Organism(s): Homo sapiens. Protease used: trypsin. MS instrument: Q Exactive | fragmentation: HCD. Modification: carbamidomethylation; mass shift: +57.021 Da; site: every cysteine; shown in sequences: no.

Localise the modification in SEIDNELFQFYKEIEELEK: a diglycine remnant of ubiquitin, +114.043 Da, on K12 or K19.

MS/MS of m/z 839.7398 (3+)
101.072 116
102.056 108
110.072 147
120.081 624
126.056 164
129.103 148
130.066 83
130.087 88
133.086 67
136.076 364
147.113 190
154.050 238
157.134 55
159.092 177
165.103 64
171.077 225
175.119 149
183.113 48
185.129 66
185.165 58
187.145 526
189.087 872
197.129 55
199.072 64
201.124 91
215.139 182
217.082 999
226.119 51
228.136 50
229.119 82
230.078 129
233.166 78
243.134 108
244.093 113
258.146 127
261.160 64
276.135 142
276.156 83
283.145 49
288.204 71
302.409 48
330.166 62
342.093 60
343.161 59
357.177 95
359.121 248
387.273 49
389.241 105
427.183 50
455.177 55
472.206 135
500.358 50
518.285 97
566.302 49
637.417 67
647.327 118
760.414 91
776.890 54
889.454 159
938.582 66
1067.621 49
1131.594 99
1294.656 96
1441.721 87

SEIDNELFQFYK[GG]EIEELEK, modified at K12. K12 fits y1 at 147.113, y5 at 647.327 and y7 at 889.454; the alternative, K19, fails to.

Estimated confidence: 99%
Matched peaks: 147.113 = y1 +K, 276.156 = y2 +E, 389.241 = y3 +L, 518.285 = y4 +E, 647.327 = y5 +E, 760.414 = y6 +I, 889.454 = y7 +E, 1131.594 = y8 +K[GG], 566.302 = y8++, 1294.656 = y9 +Y, 1441.721 = y10 +F, 217.082 = b2 +SE, 330.166 = b3 +I, 129.103 = y1-H2O, 130.087 = y1-NH3, 258.146 = y2-H2O, 776.890 = y11-NH3++, 199.072 = b2-H2O, 427.183 = b4-H2O, 189.087 = a2, 201.124 = internal-ID-CO, 215.139 = internal-EI-CO, 229.119 = internal-ID, 230.078 = internal-DN, 233.166 = internal-LF-CO, 243.134 = internal-EI, 244.093 = internal-NE, 261.160 = internal-LF, 276.135 = internal-FQ, 343.161 = internal-IDN, 357.177 = internal-NEL, 359.121 = internal-DNE, 472.206 = internal-EIDN, 101.072 = immonium Q, 102.056 = immonium E, 120.081 = immonium F, 136.076 = immonium Y